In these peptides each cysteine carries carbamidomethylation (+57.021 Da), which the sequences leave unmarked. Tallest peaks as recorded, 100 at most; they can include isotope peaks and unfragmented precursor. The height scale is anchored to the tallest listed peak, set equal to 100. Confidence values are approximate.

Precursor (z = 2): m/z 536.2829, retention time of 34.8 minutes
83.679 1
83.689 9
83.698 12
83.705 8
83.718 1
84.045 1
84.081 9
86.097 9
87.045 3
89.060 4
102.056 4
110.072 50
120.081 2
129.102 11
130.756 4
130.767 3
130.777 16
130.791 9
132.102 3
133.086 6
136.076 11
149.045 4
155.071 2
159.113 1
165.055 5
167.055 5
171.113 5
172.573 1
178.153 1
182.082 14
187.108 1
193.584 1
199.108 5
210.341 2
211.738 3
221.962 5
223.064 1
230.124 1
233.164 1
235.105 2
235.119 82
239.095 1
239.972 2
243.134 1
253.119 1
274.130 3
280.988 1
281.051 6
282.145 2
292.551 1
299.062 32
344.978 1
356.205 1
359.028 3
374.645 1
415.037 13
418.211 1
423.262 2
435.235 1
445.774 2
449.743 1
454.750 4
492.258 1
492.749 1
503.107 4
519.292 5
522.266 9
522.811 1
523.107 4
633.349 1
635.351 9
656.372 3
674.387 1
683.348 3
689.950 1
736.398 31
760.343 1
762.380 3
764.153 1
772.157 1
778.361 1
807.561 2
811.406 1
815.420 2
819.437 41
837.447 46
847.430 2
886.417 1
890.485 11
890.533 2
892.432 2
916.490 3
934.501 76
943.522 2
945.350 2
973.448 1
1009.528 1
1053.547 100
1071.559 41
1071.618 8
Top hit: HPTTISPRY, confident, 99%
Formula: C48H74N14O14
Mass error: +0.3 ppm
Bonds covered: 7 of 8
Source protein: GTP-binding protein 1 (GTPBP1, O00178)
Location: 501-509
Neutral mass: 1070.551 Da
Peak assignments:
86.097: imm L/I
110.072: imm H
136.076: imm Y
171.113: internal PT-CO
182.082: y1
199.108: internal PT
235.119: b2
418.211: y3-NH3
435.235: y3
522.266: y4
635.351: y5
736.398: y6
819.437: y7-H2O
837.447: y7
890.485: b8
916.490: y8-H2O
934.501: y8
1071.559: p

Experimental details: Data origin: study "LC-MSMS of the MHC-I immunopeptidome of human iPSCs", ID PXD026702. The specimen is from Homo sapiens. Recorded for this sample: strain: Fibro-iPSC; material: cells; treatment: interferon gamma; dose: 40 ng/mL; time: 72 hours; extract: MHC class I immunoprecipitation (W6/32). Protease treatment was omitted before the peptides were measured. Tandem mass spectra were obtained on Q Exactive HF.